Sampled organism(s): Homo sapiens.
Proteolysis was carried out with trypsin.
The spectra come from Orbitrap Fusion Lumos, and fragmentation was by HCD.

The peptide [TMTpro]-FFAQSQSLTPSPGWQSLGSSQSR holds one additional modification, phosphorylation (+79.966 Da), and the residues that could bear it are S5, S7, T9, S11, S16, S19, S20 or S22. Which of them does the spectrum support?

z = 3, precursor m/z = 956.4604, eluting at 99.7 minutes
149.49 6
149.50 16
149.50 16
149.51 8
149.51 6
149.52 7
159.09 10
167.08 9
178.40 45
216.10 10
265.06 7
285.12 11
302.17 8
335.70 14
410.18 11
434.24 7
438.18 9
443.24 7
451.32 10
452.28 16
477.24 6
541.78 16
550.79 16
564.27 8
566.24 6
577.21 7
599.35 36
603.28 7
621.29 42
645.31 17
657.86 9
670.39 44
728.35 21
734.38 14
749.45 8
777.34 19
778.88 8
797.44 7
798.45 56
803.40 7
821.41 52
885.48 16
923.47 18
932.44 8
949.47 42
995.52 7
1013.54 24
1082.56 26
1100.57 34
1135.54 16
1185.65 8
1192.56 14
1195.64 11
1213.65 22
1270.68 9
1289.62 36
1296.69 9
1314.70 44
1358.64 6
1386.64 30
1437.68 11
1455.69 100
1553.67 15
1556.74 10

With the modification at S11, the peptide reads [TMTpro]-FFAQSQSLTPS[Phospho]PGWQSLGSSQSR. Ion(s) y14++ at 777.34, b9 at 1314.70 and y14 at 1553.67: match for S11, no match for T9. The evidence from b7 at 1100.57, b8 at 1213.65 and b9 at 1314.70 fits S11 and not S7. Take y8 at 821.41, y9 at 949.47 and y12 at 1289.62: this evidence fits S11 and not S16.

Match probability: 99%
Marked peaks: 159.09 Imm-W, 216.10 int QS, 265.06 int PS[Phospho], 302.17 int SLT, 452.28 b1, 477.24 y4, 564.27 y5, 599.35 b2, 603.28 y6-H2O, 621.29 y6, 645.31 y12++, 670.39 b3, 728.35 y14-H3PO4++, 734.38 y7, 777.34 y14++, 778.88 y15-H3PO4++, 798.45 b4, 803.40 y8-H2O, 821.41 y8, 885.48 b5, 932.44 y9-NH3, 949.47 y9, 995.52 b6-H2O, 1013.54 b6, 1082.56 b7-H2O, 1100.57 b7, 1135.54 y10, 1185.65 a8, 1192.56 y11, 1195.64 b8-H2O, 1213.65 b8, 1289.62 y12, 1296.69 b9-H2O, 1314.70 b9, 1358.64 y13-H3PO4, 1455.69 y14-H3PO4, 1553.67 y14, 1556.74 y15-H3PO4